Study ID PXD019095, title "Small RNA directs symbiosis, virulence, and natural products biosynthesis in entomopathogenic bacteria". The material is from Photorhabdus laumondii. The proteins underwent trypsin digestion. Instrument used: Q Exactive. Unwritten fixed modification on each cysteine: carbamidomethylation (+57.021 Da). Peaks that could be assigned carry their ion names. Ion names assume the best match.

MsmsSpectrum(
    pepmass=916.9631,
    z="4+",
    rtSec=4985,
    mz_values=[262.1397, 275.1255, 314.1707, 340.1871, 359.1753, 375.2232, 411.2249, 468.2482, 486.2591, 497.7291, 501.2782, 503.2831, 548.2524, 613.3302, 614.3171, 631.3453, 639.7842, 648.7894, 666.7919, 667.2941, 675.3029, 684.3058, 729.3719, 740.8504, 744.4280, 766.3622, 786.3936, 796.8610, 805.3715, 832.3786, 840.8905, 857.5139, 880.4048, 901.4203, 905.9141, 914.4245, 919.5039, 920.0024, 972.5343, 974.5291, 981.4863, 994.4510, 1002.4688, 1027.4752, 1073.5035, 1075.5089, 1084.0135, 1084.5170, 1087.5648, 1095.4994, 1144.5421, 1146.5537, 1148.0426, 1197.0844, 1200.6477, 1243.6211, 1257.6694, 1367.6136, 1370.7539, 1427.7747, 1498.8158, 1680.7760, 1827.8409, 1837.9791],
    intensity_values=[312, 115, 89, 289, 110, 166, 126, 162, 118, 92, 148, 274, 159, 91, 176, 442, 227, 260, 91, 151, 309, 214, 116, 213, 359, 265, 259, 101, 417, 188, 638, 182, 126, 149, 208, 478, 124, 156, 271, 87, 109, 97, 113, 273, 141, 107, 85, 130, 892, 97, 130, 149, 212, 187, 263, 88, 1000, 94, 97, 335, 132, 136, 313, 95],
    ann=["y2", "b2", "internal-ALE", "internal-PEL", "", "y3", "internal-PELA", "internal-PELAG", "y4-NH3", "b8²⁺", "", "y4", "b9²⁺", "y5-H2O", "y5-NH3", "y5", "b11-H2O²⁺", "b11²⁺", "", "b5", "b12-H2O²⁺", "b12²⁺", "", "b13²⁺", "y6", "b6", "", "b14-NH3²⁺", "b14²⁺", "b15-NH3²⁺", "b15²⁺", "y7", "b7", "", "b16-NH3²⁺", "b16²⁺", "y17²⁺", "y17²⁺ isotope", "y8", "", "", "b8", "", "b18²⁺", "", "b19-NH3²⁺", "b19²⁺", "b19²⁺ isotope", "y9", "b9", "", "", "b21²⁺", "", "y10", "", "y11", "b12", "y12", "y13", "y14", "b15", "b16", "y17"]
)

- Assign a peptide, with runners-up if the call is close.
  HHQTYVNNTNSALEAFPELAGLGIDDLIQQLDK, probability 99%